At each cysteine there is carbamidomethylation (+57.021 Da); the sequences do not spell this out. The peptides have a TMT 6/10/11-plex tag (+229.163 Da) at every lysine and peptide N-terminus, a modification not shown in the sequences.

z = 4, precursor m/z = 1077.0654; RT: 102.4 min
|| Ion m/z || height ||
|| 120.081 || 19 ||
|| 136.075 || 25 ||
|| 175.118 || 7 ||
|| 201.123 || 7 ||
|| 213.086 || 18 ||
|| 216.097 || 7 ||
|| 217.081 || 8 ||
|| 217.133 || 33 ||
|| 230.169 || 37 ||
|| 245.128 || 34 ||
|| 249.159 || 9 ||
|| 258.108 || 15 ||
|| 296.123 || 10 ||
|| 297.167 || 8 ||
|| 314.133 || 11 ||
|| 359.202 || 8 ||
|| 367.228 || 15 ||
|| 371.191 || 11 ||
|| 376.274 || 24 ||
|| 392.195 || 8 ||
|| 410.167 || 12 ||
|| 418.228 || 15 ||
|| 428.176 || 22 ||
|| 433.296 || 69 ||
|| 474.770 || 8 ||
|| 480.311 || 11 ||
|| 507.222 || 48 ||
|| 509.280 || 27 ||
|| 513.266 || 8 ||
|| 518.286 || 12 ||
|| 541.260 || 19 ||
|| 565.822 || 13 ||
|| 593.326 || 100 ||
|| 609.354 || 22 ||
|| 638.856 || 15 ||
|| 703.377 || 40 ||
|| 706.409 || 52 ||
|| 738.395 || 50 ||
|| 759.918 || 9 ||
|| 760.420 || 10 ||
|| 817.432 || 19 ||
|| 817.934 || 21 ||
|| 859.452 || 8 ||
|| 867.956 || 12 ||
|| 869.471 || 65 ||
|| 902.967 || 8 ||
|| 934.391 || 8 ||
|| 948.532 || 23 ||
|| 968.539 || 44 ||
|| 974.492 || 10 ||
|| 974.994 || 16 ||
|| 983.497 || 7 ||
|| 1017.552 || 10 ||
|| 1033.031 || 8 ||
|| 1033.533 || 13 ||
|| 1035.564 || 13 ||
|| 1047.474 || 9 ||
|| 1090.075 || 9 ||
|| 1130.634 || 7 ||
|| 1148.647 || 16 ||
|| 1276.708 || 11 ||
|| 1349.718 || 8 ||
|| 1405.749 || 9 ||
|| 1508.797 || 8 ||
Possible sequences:
  HLEEPLSLQELDTSSGVLLPFFDPDTNIVYLCGK (confidence 99%)
Elemental formula: C190[13C]8H308N42[15N]2O60S
Theoretical neutral mass: 4304.2332 Da
Error: -0.2 ppm
Bonds covered: 22 of 33
Taxon: Mus musculus
Neutral mass: 4304.232 Da
Order taken from the database: S14-G16, L18-D23, P24-I28
Peak assignments: Imm-F (120.081); Imm-Y (136.075); int. LS (201.123); int. DP (213.086); int. TN (216.097); int. DT (217.081); int. PF-CO (217.133); whole tag (230.169); int. PF (245.128); int. QE (258.108); int. PDT-H2O (296.123); y3²⁺ (297.167); int. PDT (314.133); b1 (367.228); int. LQE (371.191); y1 (376.274); int. PFF (392.195); int. FFD (410.167); b5²⁺ (418.228); int. PDTN (428.176); y2 (433.296); b6²⁺ (474.770); b2 (480.311); int. PFFD (507.222); b7-H2O²⁺ (509.280); b7²⁺ (518.286); int. PDTNI (541.260); b8-H2O²⁺ (565.822); y3 (593.326); b3 (609.354); b9²⁺ (638.856); b10²⁺ (703.377); y4 (706.409); b4 (738.395); b11²⁺ (759.918); b11²⁺ 13C (760.420); b12²⁺ (817.432); b12²⁺ 13C (817.934); b13²⁺ (867.956); y5 (869.471); b14-NH3²⁺ (902.967); b6 (948.532); y6 (968.539); b16-H2O²⁺ (974.492); b16-NH3²⁺ (974.994); b16²⁺ (983.497); b7-H2O (1017.552); b17²⁺ (1033.031); b17²⁺ 13C (1033.533); b7 (1035.564); b8-H2O (1130.634); b8 (1148.647); b9 (1276.708); b10 (1405.749); y11 (1508.797)

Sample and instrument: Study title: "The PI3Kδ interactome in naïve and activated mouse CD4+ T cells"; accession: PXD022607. Taxonomy: Mus musculus. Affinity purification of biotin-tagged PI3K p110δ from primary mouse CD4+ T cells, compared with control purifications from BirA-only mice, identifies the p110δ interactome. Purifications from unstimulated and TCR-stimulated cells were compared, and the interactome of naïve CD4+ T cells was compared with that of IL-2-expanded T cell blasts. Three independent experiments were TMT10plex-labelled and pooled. Peptides were produced with trypsin as the protease. Acquired on Q Exactive Plus with HCD.